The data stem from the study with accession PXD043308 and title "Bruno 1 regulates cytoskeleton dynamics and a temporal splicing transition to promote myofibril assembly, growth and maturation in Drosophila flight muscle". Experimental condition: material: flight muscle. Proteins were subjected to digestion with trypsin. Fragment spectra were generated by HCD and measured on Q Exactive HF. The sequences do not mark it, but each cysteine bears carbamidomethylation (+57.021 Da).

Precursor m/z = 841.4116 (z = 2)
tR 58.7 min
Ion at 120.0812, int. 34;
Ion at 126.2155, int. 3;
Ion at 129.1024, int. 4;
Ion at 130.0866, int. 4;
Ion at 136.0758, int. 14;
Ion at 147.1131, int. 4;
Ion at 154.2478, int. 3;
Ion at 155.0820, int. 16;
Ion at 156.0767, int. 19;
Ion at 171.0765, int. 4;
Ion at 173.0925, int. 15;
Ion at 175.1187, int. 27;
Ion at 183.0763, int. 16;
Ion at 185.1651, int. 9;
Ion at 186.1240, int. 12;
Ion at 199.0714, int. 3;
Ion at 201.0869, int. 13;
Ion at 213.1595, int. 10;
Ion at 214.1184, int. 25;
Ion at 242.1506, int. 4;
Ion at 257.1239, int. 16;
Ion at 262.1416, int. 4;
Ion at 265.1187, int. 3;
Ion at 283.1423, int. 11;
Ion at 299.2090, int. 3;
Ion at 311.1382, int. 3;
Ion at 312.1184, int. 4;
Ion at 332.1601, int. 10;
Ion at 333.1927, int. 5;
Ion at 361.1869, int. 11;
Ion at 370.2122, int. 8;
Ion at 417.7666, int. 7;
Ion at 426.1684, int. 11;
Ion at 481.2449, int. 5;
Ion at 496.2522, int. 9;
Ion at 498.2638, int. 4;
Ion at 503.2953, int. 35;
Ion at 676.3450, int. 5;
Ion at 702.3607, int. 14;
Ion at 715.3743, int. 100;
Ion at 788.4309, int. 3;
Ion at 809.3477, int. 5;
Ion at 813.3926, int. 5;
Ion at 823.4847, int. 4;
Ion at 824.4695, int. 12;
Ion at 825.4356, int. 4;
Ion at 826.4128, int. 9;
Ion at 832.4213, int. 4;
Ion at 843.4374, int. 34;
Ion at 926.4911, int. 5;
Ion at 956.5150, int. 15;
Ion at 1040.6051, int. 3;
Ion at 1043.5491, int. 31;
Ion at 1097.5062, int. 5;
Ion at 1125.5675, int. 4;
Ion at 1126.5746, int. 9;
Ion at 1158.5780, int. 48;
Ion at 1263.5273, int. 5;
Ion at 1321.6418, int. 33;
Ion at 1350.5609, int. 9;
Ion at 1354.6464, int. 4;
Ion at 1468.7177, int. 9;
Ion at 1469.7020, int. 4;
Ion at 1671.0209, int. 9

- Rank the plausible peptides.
  GGVFYDSLQPDSLQR
Chance of being right: 99%

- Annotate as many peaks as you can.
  [(715.3743, "y6"), (1158.5780, "y10"), (503.2953, "y4"), (843.4374, "y7"), (120.0812, "immonium F"), (1321.6418, "y11"), (1043.5491, "y9"), (175.1187, "y1"), (214.1184, "b3"), (956.5150, "y8"), (136.0758, "immonium Y"), (186.1240, "a3"), (361.1869, "b4"), (283.1423, "internal-FY-CO"), (426.1684, "internal-FYD"), (826.4128, "y7-NH3"), (1468.7177, "y12"), (333.1927, "a4"), (242.1506, "internal-LQ"), (311.1382, "internal-FY")]

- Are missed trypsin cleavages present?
  No site was missed.